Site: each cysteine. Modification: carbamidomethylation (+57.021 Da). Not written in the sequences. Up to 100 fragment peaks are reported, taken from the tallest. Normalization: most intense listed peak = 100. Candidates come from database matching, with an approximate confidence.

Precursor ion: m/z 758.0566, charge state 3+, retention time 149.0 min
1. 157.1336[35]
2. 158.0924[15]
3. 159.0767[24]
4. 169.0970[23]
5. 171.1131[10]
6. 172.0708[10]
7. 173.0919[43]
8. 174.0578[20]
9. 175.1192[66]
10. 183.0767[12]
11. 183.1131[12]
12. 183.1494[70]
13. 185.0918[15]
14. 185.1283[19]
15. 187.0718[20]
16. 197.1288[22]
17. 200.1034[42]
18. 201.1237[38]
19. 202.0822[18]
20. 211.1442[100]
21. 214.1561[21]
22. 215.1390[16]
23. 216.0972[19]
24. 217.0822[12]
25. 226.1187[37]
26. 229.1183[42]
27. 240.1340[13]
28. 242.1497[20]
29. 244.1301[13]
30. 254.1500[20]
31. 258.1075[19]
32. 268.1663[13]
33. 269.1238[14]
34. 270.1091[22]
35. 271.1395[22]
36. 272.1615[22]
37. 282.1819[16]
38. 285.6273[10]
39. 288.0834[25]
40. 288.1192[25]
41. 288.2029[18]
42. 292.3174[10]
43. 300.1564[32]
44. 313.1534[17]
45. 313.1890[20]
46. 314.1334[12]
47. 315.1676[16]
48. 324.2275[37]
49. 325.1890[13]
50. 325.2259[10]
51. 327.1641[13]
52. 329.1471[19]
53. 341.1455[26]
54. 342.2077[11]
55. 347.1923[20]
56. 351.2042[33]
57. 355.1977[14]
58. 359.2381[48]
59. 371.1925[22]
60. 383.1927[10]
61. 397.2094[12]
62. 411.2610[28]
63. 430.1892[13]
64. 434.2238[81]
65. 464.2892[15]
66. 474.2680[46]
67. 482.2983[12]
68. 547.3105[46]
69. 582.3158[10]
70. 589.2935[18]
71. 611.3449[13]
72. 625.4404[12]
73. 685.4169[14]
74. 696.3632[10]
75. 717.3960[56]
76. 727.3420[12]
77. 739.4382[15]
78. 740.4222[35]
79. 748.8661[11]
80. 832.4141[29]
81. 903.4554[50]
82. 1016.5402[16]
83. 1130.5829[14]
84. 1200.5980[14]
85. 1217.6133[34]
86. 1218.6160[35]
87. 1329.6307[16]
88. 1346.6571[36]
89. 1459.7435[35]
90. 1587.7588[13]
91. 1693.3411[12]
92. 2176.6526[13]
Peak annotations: 175.1192 -> y1+, 288.2029 -> y2+, 359.2381 -> y3+, 474.2680 -> y4+, 589.2935 -> y5+, 717.3960 -> y6+, 832.4141 -> y7+, 903.4554 -> y8+, 1016.5402 -> y9+, 1130.5829 -> y10+, 1217.6133 -> y11+, 1346.6571 -> y12+, 1459.7435 -> y13+, 371.1925 -> b4+, 158.0924 -> y1-NH3+, 1200.5980 -> y11-NH3+, 1329.6307 -> y12-NH3+, 226.1187 -> internal ATA-H2O, 244.1301 -> internal ATA, 270.1091 -> internal DAT-H2O, 271.1395 -> internal AAQ, 288.1192 -> internal DAT, 300.1564 -> internal ALD, 313.1890 -> internal AQL, 315.1676 -> internal SNI, 1218.6160 -> y11+ isotope
Top hit: AALDATAAQLESNIADKDDALR
Match probability: 0.98
Also possible: -
Elemental formula: C94H158N28O37
Explained intensity: 34%
Bonds covered: 14 of 21
Taxon: Chlamydomonas reinhardtii
Precursor neutral mass: 2271.148 Da
Peptide ends: one end was not made by the enzyme
Stretches of unproven order: A1-D4, A5-Q9

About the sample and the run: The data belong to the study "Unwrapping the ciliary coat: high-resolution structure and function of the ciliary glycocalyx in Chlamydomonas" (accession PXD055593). Organism of origin: Chlamydomonas reinhardtii. Experimental condition: strain: M32; genotype: wild type; material: isolated cilia. Proteolytic enzyme: trypsin. Which instrument and fragmentation? Q Exactive HF and HCD.